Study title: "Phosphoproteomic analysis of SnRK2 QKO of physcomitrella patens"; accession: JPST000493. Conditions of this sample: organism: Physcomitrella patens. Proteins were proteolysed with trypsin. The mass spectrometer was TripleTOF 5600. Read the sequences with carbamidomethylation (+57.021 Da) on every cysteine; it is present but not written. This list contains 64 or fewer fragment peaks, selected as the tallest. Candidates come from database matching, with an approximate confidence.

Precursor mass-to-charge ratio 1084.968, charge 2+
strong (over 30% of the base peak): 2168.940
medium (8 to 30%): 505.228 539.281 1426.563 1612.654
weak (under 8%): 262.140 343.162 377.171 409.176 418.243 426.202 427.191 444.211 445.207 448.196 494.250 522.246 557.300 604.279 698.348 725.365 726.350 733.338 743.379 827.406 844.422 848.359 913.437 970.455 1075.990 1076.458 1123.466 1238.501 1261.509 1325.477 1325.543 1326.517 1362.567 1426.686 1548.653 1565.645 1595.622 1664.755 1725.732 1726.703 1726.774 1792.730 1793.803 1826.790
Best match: DNLTLWTSDM(+15.99)QDEVGADDK - firm
Chemical formula: C89H137N23O38S | Order not shown by the fragments: D1-L3, M10-Q11, D18-K19
Fragment ions: [(262.140, "y2"), (343.162, "b3"), (377.171, "y3"), (426.202, "b4-H2O"), (427.191, "b4-NH3"), (444.211, "b4"), (448.196, "y4"), (505.228, "y5"), (539.281, "b5-H2O"), (557.300, "b5"), (725.365, "b6-H2O"), (726.350, "b6-NH3"), (733.338, "y7"), (743.379, "b6"), (827.406, "b7-NH3"), (844.422, "b7"), (848.359, "y8"), (913.437, "b8-H2O"), (1076.458, "prec-NH3^2+"), (1123.466, "y10"), (1238.501, "y11"), (1362.567, "y13-CH4SO"), (1426.563, "y13"), (1548.653, "y14-CH4SO"), (1565.645, "b13"), (1595.622, "y14-NH3"), (1612.654, "y14"), (1725.732, "y15"), (1826.790, "y16"), (2168.940, "prec")]